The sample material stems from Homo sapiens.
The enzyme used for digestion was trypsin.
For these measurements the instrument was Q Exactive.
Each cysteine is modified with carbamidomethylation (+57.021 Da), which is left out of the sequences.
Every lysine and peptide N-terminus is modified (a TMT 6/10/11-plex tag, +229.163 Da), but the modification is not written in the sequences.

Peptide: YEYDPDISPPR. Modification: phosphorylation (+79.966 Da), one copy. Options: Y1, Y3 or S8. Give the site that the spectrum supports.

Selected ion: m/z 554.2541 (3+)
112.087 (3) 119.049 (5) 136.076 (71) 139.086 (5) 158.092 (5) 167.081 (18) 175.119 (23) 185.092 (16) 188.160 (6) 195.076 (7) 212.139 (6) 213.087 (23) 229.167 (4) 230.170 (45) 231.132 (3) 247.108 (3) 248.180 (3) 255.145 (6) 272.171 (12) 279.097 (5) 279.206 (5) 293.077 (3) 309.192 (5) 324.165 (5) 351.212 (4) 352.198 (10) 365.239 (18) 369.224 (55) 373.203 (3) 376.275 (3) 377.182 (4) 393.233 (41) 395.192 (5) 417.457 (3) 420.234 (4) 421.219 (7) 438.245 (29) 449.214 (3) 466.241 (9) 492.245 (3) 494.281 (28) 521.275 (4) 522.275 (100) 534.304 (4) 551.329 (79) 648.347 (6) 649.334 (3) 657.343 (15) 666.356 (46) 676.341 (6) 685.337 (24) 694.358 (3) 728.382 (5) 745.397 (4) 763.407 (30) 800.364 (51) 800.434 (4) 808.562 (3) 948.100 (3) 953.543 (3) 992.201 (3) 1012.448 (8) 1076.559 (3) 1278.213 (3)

Position of the modification: S8. Written out: YEYDPDIS[+79.9663]PPR. A modification at S8 accounts for b3+ at 685.337, b4+ at 800.364 and b6+ at 1012.448, whereas one at Y3 does not. The signal assigned to b1+ at 393.233, b2+ at 522.275 and b4+ at 800.364 is compatible with S8 and not with Y1.

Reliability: almost certain, 99%
Fragment ions:
175.119	y1+
272.171	y2+
369.224	y3+
393.233	b1+
522.275	b2+
685.337	b3+
800.364	b4+
1012.448	b6+
158.092	y1-NH3+
255.145	y2-NH3+
351.212	y3-H2O+
352.198	y3-NH3+
438.245	y4-H3PO4+
551.329	y5-H3PO4+
666.356	y6-H3PO4+
763.407	y7-H3PO4+
365.239	a1+
494.281	a2+
657.343	a3+
185.092	internal-DP-CO
213.087	internal-DP
279.097	internal-YD
112.087	R-NH3 immonium
136.076	Y immonium
230.170	whole tag